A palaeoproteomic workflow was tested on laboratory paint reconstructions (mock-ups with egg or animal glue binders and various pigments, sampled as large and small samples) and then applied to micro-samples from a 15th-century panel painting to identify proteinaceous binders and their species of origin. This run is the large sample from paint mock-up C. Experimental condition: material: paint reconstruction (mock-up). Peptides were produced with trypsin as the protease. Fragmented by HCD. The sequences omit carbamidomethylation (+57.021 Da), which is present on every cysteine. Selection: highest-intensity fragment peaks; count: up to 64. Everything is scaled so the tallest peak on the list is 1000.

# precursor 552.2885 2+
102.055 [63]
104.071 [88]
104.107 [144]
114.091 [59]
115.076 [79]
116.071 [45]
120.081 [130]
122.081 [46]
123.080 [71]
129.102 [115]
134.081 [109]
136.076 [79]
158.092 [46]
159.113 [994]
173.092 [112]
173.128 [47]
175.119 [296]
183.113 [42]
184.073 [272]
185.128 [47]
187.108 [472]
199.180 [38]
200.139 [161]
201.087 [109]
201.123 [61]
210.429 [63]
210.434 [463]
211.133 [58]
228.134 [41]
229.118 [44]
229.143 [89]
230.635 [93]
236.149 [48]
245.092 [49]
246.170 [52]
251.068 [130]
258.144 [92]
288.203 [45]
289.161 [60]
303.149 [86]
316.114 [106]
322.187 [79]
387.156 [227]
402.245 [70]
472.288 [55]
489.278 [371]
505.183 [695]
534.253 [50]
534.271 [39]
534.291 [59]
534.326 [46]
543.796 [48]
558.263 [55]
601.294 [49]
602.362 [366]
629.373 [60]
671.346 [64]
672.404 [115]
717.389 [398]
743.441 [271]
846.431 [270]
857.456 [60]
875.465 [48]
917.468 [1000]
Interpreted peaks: 175.119 -> y1; 289.161 -> y2; 402.245 -> y3; 489.278 -> y4; 602.362 -> y5; 717.389 -> y6; 846.431 -> y7; 917.468 -> y8; 187.108 -> b2; 258.144 -> b3; 158.092 -> y1-NH3; 159.113 -> a2; 173.092 -> internal AE-CO; 173.128 -> internal IS-CO; 183.113 -> internal IS-H2O; 200.139 -> internal IN-CO; 201.087 -> internal AE; 201.123 -> internal IS; 228.134 -> internal IN; 229.118 -> internal DI; 316.114 -> internal AED; 102.055 -> immonium E
Candidate sequences:
- SVAEDISINR (high, 99%)
Mods: none
Chemical formula: C45H78N14O18
Monoisotopic mass: 1102.5619 Da
Error: +0.5 ppm
Matched intensity: 54%
Cleavages seen: 8 of 9
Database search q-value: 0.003
From protein: Apolipoprotein B (APOB, A0A8V0XV56)
Protein positions: 190-199
Taxon: Gallus gallus
Order not shown by the fragments: S1-V2